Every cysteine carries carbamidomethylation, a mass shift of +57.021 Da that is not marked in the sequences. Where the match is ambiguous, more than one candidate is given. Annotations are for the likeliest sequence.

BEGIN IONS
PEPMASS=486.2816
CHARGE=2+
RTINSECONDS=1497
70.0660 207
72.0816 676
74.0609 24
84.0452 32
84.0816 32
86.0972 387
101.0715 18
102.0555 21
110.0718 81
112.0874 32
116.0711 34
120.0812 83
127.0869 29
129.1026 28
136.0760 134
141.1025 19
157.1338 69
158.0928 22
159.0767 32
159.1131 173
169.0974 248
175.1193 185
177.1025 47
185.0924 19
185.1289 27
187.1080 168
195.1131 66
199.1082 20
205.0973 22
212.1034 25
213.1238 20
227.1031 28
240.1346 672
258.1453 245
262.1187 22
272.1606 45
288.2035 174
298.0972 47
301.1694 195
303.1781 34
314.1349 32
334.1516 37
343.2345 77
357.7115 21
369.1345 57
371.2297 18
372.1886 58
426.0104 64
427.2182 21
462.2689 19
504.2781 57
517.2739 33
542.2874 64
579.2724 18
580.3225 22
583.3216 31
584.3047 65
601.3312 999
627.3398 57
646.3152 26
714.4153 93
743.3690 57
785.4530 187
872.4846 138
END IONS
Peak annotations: 70.0660 [imm(P)], 72.0816 [imm(V)], 84.0452 [imm(E-H2O)], 86.0972 [imm(L/I)], 102.0555 [imm(E)], 112.0874 [imm(R-NH3)], 157.1338 [int(AL-CO)], 158.0928 [y1-NH3], 159.0767 [int(SA)], 159.1131 [a2], 169.0974 [b2-H2O], 175.1193 [y1], 185.0924 [int(PS)], 185.1289 [int(AL)], 187.1080 [b2], 240.1346 [b3-H2O], 258.1453 [b3], 272.1606 [int(SAL)], 288.2035 [y2], 301.1694 [y5^2], 314.1349 [int(PSE)], 343.2345 [a4], 357.7115 [y6^2], 371.2297 [b4], 427.2182 [int(LPSE)], 504.2781 [y4], 583.3216 [y5-H2O], 584.3047 [y5-NH3], 601.3312 [y5], 714.4153 [y6], 785.4530 [y7], 872.4846 [y8]
Putative peptide: VSALPSELR 0.99
Modifications: none | Precursor mass error: +4.0 ppm | Share of listed intensity explained: 80% | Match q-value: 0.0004 | From protein: KOW domain-containing protein (NITINOP_2847, A0A0S4KZD6) | Position in protein: 334-342 | Species: Candidatus Nitrospira | Neutral mass: 970.549 Da | Order not fixed by the main ion series: S6-E7

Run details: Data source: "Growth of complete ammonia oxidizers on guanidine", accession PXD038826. The specimen is from Candidatus Nitrospira inopinata. Proteins were cut into peptides with trypsin. The instrument in this experiment was Q Exactive HF; ions were fragmented by HCD.